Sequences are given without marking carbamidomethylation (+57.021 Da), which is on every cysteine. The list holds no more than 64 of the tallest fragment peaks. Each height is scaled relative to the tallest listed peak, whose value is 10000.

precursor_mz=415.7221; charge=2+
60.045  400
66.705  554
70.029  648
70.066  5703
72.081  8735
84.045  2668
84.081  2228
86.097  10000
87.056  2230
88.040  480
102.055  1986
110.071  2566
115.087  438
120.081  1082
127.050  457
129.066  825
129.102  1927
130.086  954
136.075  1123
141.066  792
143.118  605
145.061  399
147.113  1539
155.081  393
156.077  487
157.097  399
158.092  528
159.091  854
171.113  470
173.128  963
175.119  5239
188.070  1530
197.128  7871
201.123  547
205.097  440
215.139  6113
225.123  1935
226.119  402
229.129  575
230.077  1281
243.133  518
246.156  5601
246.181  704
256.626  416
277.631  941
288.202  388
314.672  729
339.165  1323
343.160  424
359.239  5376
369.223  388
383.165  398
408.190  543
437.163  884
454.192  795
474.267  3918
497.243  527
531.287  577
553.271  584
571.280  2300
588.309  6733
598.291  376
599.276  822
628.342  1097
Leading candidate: ELNDLAR
Match probability: 99%
Cleavages seen: 5 of 6 | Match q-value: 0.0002 | Measured neutral mass: 829.430 Da | Order taken from the database: E1-L2
Peak identities: y1 at 175.119, y2 at 246.156, y3 at 359.239, y4 at 474.267, y5 at 588.309, b2 at 243.133, y1-NH3 at 158.092, y2-NH3 at 229.129, y5-NH3 at 571.280, b2-H2O at 225.123, b3-H2O at 339.165, b4-H2O at 454.192, a1 at 102.055, a2 at 215.139, internal-ND at 230.077, internal-LND at 343.160, imm E-H2O at 84.045, imm L/I at 86.097, imm N at 87.056, imm D at 88.040

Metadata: In terms of species, the sample is from Mus musculus. Conditions of this sample: material: whole brain; genotype: microglia-specific Grb2 knockout (Cx3cr1-Cre Grb2 fl/fl); health: hydrocephalus. Protease used: trypsin. The instrument was Q Exactive Plus, and the fragmentation method was HCD.